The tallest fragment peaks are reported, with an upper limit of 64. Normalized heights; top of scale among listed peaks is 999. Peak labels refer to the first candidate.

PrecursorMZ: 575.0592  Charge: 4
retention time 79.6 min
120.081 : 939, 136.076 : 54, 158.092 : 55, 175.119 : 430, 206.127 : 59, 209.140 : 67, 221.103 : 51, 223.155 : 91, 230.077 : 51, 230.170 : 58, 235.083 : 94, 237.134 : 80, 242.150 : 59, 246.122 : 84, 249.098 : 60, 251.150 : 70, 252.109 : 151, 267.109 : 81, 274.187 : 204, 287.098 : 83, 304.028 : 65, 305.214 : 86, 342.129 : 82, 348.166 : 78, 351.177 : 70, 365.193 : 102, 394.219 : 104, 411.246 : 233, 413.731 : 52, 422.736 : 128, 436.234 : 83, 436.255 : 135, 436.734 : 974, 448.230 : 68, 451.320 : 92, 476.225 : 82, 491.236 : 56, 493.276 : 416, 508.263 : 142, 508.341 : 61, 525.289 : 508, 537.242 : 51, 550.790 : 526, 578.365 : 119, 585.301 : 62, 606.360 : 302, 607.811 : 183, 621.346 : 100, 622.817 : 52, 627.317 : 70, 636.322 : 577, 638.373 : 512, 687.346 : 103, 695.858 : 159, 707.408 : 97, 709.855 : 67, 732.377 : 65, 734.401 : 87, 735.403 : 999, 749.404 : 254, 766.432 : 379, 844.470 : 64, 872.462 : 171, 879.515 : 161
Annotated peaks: y1 +R at 175.12, y2 +V at 274.19, y3 +H at 411.25, y3++ at 206.13, y4 +N at 525.29, y5 +L at 638.37, y6 +Q at 766.43, y7 +L at 879.52, b1 +[TMTpro]-M at 436.26, b2 +G at 493.28, b3 +L at 606.36, b4 +E at 735.40, b5 +H at 872.46, b5++ at 436.73, b7++ +ID at 550.79, b8++ +N at 607.81, b9++ +G at 636.32, b10++ +F at 709.86, y1-NH3 at 158.09, y3-NH3 at 394.22, y4-NH3 at 508.26, y5-NH3 at 621.35, y6-NH3 at 749.40, b9-H2O++ at 627.32, a3 at 578.37, a4 at 707.41, a5 at 844.47, internal HV-CO at 209.14, internal HI-CO at 223.16, internal DN at 230.08, internal HV at 237.13, internal LQ at 242.15, internal EH-H2O at 249.10, internal HI at 251.15, internal NH at 252.11, internal EH at 267.11, internal DNG at 287.10, internal NHV at 351.18, internal LNH at 365.19, F immonium at 120.08, whole tag at 305.21
Call: [TMTpro]-MGLEHIDNGFLQLNHVR (0.99)
Mods: a TMTpro tag on the N-terminus; Monoisotopic mass: 2296.2071 Da; Mass error: +0.3 ppm; Share of listed intensity explained: 85%; Bonds covered: 15 of 16; Source protein: Peroxisomal acyl-coenzyme A oxidase 2 (Acox2, P97562); Precursor neutral mass: 2296.208 Da; Residues whose order the peaks leave open: I6-D7

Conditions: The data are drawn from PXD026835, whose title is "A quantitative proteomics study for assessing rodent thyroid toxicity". Source organism: Rattus norvegicus. Sample conditions: strain: Wistar (RjHan:WI), male; material: liver; fraction: 2. The sample was digested using trypsin. The fragmentation method was HCD, and the measurements were made on Q Exactive HF.